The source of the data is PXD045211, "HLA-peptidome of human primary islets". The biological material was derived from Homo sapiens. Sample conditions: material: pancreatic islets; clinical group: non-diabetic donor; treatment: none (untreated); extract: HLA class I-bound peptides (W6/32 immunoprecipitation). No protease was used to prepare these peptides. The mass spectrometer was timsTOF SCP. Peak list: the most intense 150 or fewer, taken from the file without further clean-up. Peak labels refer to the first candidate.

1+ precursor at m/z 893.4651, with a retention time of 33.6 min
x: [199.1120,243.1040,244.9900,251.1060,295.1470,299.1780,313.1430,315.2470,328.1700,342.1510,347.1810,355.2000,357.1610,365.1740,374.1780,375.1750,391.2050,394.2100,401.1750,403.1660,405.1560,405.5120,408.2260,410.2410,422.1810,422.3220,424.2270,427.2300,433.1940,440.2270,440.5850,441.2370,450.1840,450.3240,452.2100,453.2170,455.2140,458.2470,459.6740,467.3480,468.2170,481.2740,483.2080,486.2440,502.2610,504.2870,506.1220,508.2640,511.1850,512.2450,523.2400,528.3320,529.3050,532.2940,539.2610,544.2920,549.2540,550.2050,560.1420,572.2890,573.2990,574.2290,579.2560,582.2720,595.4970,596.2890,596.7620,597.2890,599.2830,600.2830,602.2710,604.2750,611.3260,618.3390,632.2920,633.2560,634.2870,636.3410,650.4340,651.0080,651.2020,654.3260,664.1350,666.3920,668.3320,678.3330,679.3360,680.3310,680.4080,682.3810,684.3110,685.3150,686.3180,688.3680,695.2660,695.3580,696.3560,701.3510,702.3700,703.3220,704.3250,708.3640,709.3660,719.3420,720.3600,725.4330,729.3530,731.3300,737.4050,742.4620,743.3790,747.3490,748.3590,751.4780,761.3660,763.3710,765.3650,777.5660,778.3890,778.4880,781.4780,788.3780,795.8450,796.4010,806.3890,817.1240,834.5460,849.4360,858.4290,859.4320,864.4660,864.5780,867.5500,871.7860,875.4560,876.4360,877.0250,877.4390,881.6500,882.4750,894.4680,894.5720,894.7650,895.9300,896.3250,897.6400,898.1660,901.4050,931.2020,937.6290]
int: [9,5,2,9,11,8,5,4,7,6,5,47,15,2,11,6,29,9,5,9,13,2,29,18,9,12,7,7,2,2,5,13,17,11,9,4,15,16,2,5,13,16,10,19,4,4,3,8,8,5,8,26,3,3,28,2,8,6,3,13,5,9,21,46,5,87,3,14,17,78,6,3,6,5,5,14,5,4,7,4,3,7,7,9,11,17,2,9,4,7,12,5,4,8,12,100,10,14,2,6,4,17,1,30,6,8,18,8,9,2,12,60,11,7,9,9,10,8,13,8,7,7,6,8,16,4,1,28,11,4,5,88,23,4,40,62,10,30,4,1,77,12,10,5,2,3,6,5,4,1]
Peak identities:
| m/z | ion |
|---|---|
| 408.2260 | y(3)+ |
| 539.2610 | y(4)+ |
| 596.2890 | y(5)+ |
| 695.3580 | y(6)+ |
| 796.4010 | y(7)+ |
| 199.1120 | b(2)+ |
| 355.2000 | b(4)+ |
| 486.2440 | b(5)+ |
| 600.2830 | b(6)+ |
| 747.3490 | b(7)+ |
| 579.2560 | y(5)-NH3+ |
| 678.3330 | y(6)-NH3+ |
| 778.3890 | y(7)-H2O+ |
| 582.2720 | b(6)-H2O+ |
| 729.3530 | b(7)-H2O+ |
| 458.2470 | a(5)+ |
| 572.2890 | a(6)+ |
| 875.4560 | precursor-H2O+ |
| 876.4360 | precursor-NH3+ |
| 450.1840 | int. GMNF |
| 573.2990 | a(6)+ isotope |
| 597.2890 | y(5)+ isotope |
| 679.3360 | y(6)-NH3+ isotope |
| 696.3560 | y(6)+ isotope |
| 748.3590 | b(7)+ isotope |
| 877.4390 | precursor-NH3+ isotope |
Sequences that fit: {"PTVGMNFK": "99%"}
Formula: C40H64N10O11S; Calculated monoisotopic mass: 892.4477 Da; Share of listed intensity explained: 42%; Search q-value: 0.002; Order taken from the database: none